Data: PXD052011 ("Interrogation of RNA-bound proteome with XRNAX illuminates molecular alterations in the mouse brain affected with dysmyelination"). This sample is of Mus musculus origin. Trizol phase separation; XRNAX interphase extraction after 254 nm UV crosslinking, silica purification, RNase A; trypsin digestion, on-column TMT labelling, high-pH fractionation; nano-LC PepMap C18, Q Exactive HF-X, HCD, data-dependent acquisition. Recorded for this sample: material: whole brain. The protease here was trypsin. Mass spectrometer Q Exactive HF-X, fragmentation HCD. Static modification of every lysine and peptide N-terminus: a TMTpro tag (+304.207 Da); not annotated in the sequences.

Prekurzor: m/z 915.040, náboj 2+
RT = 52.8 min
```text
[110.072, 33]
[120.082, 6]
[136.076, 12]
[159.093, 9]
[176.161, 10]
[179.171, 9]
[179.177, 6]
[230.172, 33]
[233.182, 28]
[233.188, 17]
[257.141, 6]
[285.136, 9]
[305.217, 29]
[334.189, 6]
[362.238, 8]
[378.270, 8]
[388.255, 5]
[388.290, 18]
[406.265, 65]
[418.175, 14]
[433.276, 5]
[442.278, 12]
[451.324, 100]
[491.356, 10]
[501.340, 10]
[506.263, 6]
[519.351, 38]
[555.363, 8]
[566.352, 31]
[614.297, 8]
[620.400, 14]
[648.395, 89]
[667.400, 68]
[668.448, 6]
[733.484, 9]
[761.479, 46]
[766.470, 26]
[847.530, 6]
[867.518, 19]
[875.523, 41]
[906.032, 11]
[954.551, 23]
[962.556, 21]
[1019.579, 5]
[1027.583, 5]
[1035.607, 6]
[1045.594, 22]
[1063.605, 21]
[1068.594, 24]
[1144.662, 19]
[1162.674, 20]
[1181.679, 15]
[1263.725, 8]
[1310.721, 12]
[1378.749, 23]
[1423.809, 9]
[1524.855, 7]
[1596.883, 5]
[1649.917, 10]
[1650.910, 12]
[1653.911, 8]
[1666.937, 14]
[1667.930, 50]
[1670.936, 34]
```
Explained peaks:
  451.324 y1 +K
  566.352 y2 +D
  667.400 y3 +T
  766.470 y4 +V
  867.518 y5 +T
  954.551 y6 +S
  1068.594 y7 +N
  1181.679 y8 +L
  1310.721 y9 +E
  1423.809 y10 +I
  406.265 b1 +T
  519.351 b2 +I
  648.395 b3 +E
  761.479 b4 +L
  875.523 b5 +N
  962.556 b6 +S
  1063.605 b7 +T
  1162.674 b8 +V
  1263.725 b9 +T
  1378.749 b10 +D
  501.340 b2-H2O
  1045.594 b7-H2O
  1144.662 b8-H2O
  378.270 a1
  491.356 a2
  620.400 a3
  733.484 a4
  847.530 a5
  1035.607 a7
  906.032 p-H2O²⁺
  305.217 intact tag
Sequence: TIELNSTVTDK 99%
Protein's organism: Mus musculus
Stretches of unproven order: none